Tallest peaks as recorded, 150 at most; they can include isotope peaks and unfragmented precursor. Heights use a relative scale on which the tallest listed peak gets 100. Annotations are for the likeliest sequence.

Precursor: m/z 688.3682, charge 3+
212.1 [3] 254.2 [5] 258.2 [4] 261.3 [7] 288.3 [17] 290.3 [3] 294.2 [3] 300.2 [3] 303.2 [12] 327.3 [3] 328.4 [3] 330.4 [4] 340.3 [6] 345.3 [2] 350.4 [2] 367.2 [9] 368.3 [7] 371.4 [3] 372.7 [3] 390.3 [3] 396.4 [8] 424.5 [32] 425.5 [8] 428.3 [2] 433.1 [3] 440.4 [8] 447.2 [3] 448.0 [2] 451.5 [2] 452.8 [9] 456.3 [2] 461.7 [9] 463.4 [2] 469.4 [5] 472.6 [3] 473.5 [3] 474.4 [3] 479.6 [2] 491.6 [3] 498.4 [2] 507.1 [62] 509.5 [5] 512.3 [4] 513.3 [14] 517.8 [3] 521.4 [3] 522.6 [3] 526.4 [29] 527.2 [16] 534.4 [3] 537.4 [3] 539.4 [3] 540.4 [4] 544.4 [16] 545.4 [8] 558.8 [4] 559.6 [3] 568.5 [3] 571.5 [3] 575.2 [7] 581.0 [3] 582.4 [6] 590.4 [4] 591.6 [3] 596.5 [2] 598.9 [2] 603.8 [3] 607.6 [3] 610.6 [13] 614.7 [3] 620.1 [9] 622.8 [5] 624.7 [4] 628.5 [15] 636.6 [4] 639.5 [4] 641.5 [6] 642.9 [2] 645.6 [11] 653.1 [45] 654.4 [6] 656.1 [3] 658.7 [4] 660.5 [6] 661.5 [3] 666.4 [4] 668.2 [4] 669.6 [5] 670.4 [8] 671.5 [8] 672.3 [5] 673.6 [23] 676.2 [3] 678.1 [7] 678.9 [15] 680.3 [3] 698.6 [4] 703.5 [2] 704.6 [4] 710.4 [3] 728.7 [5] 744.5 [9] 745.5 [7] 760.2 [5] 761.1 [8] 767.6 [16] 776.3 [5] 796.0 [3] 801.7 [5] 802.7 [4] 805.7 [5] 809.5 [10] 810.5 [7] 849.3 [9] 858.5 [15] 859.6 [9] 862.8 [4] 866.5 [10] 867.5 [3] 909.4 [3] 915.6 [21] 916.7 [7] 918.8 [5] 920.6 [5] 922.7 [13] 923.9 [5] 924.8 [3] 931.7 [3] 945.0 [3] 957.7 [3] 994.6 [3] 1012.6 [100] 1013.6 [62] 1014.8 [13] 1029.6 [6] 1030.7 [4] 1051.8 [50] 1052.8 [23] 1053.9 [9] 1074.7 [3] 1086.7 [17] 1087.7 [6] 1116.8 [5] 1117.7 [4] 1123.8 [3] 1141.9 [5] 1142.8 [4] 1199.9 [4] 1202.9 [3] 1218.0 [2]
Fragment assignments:
- 345.3: y3 +AVR
- 473.5: y4 +Q
- 544.4: y5 +A
- 673.6: y6 +E
- 744.5: y7 +A
- 858.5: y9 +GG
- 915.6: y10 +G
- 1012.6: y11 +P
- 507.1: y11++
- 849.3: y16++
- 254.2: b2 +RP
- 809.5: b6
- 922.7: b7 +L
- 1051.8: b8 +E
- 526.4: b8++ or y5-H2O
- 545.4: y5 M+1
- 859.6: y9 M+1
- 916.7: y10 M+1
- 1013.6: y11 M+1
- 1052.8: b8 M+1
Best candidate: RPIPC[Carbamidomethyl]K[Carbamidomethyl]LEPGGGAEAQAVR
ID confidence: 60%
Close rivals: [Carbamidomethyl]-RPIPC[Carbamidomethyl]KLEPGGGAEAQAVR 10%
Too few site-determining ions to place the modification firmly.
Neutral mass: 2062.083 Da

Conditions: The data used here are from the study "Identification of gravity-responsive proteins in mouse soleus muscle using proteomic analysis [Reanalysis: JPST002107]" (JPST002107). This sample is of Mus musculus origin. Peptides were generated by digestion with trypsin. Note that the data were acquired on LTQ Orbitrap Elite with CID fragmentation. Fragment m/z values are accurate only to about 0.5.